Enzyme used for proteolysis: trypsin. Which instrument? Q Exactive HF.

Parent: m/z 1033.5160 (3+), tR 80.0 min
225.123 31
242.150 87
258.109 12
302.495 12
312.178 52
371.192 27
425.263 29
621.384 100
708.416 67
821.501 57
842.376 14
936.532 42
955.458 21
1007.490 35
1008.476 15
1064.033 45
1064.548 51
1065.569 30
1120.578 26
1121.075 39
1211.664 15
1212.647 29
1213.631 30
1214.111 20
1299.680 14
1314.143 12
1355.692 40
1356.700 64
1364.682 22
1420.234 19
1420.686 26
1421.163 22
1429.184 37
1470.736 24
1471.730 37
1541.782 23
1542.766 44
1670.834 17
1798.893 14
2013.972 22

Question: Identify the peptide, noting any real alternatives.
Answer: LQETSNWLLSQQQADGSFQ[+0.9840]DLSPVIHR
Confidence in the match: confident

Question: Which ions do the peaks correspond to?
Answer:
y2+	312.178
y3+	425.263
y5+	621.384
y6+	708.416
y7+	821.501
y8+	936.532
y9+	1065.569
y10+	1212.647
y11+	1299.680
y12+	1356.700
y13+	1471.730
y14+	1542.766
y15+	1670.834
y16+	1798.893
y18+	2013.972
y18++	1007.490
y19++	1064.033
y20++	1120.578
y21++	1213.631
y23++	1314.143
y24++	1364.682
y25++	1429.184
b2+	242.150
b3+	371.192
y24-H2O++	1355.692
y25-NH3++	1420.686
b2-NH3+	225.123
b7-NH3+	842.376
b8-NH3+	955.458
int(QE)	258.109
y20++ isotope	1121.075